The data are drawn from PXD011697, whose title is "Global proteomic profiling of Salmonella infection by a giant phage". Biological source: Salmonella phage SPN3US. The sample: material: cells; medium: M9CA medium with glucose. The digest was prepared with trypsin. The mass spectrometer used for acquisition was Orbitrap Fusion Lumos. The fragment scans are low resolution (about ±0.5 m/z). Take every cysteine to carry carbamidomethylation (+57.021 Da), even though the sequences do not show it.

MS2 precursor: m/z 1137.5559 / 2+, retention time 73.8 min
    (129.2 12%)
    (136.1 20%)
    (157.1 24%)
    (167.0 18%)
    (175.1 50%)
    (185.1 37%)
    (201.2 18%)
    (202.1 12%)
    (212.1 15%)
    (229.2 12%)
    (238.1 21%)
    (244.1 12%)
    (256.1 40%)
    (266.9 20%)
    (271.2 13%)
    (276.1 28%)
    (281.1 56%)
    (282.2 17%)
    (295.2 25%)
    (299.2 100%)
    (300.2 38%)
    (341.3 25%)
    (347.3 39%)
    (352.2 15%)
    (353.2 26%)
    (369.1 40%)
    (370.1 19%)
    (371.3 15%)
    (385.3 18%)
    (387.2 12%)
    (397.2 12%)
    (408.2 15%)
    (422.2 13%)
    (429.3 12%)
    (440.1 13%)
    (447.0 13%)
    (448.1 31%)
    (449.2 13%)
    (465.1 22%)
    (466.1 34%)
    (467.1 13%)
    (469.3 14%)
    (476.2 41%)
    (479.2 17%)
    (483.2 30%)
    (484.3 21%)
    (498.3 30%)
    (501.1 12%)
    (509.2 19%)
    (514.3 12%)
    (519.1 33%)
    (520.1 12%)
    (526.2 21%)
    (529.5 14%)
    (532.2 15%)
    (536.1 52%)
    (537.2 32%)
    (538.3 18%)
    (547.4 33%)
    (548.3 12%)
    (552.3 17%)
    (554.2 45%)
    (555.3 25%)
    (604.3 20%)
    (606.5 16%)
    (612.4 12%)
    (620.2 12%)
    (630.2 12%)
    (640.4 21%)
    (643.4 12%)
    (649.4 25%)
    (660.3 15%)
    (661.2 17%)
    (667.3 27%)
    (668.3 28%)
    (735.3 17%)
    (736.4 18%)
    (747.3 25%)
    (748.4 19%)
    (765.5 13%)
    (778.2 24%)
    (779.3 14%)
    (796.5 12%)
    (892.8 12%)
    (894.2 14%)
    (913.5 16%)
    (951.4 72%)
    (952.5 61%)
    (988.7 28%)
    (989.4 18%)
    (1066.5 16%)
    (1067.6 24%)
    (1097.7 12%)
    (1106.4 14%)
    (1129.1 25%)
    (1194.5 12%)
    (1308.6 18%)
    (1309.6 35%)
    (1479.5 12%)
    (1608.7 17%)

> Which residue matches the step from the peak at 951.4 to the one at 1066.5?
Here the gap is 115.1, a match for aspartate (D) with its residue mass of 115.0.

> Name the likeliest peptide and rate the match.
PSNPSAIEGLNQDGFSLAEATR
Match confidence: 0.99
Competing matches: nothing close

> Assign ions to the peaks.
157.1: a2 or y1-H2O, 167.0: b2-H2O, 175.1: y1, 185.1: b2, 271.2: a3, 276.1: y2, 281.1: b3-H2O, 299.2: b3, 347.3: y3, 465.1: b5-H2O, 466.1: b5-NH3, 467.1: b5-NH3 isotope, 476.2: y4, 483.2: b5, 526.2: a6, 536.1: b6-H2O, 547.4: y5, 548.3: y5 isotope, 554.2: b6, 643.4: y6-NH3, 649.4: b7-H2O, 660.3: y6, 667.3: b7, 747.3: y7, 778.2: b8-H2O, 796.5: b8, 951.4: y9, 988.7: y19 2+, 1066.5: y10, 1194.5: y11, 1308.6: y12